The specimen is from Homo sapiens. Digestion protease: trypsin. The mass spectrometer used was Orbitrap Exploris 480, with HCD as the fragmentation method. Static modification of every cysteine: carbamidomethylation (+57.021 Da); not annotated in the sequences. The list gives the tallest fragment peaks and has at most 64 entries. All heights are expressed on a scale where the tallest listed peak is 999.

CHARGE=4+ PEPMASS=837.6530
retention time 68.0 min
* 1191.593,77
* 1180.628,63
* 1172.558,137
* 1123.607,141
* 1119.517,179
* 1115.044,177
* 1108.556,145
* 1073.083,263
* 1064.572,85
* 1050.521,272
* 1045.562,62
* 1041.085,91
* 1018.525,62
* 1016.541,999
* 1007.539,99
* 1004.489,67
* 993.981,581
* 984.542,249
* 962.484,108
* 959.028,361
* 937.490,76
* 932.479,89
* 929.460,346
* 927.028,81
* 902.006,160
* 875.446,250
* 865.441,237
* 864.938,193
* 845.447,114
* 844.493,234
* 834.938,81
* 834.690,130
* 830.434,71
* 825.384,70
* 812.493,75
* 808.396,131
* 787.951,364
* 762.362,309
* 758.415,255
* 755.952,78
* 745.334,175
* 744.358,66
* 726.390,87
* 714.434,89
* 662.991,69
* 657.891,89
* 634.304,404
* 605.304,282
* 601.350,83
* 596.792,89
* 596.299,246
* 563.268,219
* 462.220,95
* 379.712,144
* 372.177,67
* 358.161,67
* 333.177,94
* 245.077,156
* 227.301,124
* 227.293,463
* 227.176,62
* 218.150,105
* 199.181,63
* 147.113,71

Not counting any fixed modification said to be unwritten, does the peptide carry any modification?
Yes, it has oxidation on M10.

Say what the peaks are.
[(147.113, "y1"), (218.150, "y2"), (333.177, "y3"), (462.220, "y4"), (563.268, "y5"), (634.304, "y6"), (762.362, "y7"), (875.446, "y8"), (1004.489, "y9"), (1119.517, "y10"), (726.390, "b6"), (808.396, "b13++"), (864.938, "b14++"), (929.460, "b15++"), (993.981, "b16++"), (662.991, "b16+++"), (1050.521, "b17++"), (1115.044, "b18++"), (1172.558, "b19++"), (745.334, "y7-NH3"), (358.161, "int VEE"), (372.177, "int LEE"), (865.441, "b14++ 13C")]

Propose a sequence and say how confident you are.
* RALEQQVEEM[Oxidation]RTQLEELEDELQATEDAK (very strong, 99%)

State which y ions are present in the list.
y1, y2, y3, y4, y5, y6, y7, y8, y9 and y10.